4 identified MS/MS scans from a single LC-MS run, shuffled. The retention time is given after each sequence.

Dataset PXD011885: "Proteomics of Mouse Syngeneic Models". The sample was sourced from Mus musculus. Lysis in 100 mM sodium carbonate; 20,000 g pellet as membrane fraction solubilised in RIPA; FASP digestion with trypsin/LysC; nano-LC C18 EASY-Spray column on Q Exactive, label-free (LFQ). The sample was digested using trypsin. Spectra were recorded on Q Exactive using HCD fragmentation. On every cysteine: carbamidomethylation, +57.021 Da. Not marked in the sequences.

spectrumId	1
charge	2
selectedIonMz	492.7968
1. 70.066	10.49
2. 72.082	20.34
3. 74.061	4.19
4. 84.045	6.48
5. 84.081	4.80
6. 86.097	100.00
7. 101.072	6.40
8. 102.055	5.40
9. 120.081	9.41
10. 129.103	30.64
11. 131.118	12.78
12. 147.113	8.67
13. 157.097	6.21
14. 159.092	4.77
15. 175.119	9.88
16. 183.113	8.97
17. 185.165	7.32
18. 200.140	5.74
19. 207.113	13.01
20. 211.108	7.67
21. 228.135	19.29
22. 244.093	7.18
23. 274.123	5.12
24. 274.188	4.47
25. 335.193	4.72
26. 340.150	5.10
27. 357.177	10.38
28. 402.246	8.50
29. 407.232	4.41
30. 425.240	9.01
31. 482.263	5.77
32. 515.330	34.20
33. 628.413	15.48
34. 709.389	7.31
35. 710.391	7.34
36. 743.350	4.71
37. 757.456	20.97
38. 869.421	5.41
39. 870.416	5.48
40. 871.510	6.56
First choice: LNEILQVR
Match probability: 0.99
Annotated peaks: immonium L/I (86.097), y4 (515.330), y6 (757.456), immonium V (72.082), b2 (228.135), y5 (628.413), b3 (357.177), y1 (175.119), y3 (402.246), b2-NH3 (211.108), int. NE (244.093), immonium E-H2O (84.045), immonium Q (101.072), a2 (200.140), immonium E (102.055), b3-NH3 (340.150), y2 (274.188)
Elution time: 66.7 minutes

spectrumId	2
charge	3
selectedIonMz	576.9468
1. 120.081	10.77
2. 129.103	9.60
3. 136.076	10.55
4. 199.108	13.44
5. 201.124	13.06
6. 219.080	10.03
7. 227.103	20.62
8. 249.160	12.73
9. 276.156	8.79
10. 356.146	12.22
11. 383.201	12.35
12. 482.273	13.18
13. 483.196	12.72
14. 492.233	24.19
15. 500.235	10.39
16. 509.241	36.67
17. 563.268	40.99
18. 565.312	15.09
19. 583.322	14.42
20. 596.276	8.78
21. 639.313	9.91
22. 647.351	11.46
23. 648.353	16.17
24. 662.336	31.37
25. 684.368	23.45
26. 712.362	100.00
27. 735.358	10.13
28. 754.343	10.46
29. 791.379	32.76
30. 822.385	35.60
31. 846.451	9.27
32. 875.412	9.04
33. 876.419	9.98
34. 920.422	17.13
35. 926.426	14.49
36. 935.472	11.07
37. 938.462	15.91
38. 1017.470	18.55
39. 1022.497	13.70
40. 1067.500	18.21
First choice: RPEVTEPEEVASEEK
Match probability: 0.99
Annotated peaks: b6 (712.362), y5 (563.268), y9 2+ (509.241), y7 (791.379), y6 (662.336), y4 (492.233), a6 (684.368), int. PE (227.103), y9 (1017.470), b9 (1067.500), y8 (920.422), b8 (938.462), b5-H2O (565.312), b5 (583.322), int. PE-CO (199.108), b4 (482.273), int. VT (201.124), b3 (383.201), int. EPE (356.146), y9-H2O 2+ (500.235), y1-H2O (129.103), y2 (276.156)
Elution time: 51.2 minutes

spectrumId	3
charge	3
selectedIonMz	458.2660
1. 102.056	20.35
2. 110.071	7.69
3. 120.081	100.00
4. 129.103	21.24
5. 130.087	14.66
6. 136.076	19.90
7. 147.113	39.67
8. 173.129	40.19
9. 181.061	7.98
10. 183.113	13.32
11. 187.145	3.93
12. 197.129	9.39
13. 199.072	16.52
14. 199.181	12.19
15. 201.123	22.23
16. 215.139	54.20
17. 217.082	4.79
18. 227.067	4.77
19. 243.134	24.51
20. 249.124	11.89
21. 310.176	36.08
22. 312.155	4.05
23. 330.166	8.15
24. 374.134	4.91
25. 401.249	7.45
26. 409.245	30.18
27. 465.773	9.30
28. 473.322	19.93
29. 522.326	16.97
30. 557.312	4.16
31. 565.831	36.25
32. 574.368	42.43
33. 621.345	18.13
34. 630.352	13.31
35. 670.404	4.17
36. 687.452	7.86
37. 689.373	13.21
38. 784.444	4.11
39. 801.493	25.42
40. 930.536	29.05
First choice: LESIENLTGLRK
Match probability: 0.99
Annotated peaks: a2 (215.139), y5 (574.368), int. SI-CO (173.129), y1 (147.113), y10 2+ (565.831), y8 (930.536), y7 (801.493), b2 (243.134), int. SI (201.123), y1-H2O (129.103), immonium E (102.056), y4 (473.322), y11-H2O 2+ (621.345), int. ES-H2O (199.072), y1-NH3 (130.087), int. SI-H2O (183.113), y11 2+ (630.352), y8 2+ (465.773), b3 (330.166), y6 (687.452), y7 2+ (401.249), int. ES (217.082), y10-NH3 2+ (557.312), b3-H2O (312.155)
Elution time: 74.9 minutes

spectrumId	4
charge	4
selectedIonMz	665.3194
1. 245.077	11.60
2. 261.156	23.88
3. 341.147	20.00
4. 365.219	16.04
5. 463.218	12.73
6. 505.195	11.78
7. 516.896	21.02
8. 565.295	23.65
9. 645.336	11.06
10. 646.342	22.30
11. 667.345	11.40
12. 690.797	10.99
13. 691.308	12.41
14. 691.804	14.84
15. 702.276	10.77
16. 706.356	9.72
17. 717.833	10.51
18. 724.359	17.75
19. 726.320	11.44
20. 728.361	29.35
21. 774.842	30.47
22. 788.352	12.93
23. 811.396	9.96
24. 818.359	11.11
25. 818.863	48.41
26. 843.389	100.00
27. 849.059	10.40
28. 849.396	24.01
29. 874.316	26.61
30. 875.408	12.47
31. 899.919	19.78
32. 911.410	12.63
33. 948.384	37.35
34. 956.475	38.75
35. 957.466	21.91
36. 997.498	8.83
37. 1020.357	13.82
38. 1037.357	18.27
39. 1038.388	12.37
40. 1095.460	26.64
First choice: LGSSIEHISVSPAGDLFCTSHSDNK
Match probability: 0.99
Annotated peaks: y8 (948.384), y14 2+ (774.842), y9 (1095.460), y24 3+ isotope (849.396), y2 (261.156), y14 3+ (516.896), int. PAGD (341.147), b7 (724.359), y7 (788.352), y4 (463.218), y17 2+ (911.410), y13 2+ (726.320), y15 2+ (818.359), y12 2+ (690.797), y24 3+ (849.059), b7-H2O (706.356)
Elution time: 87.5 minutes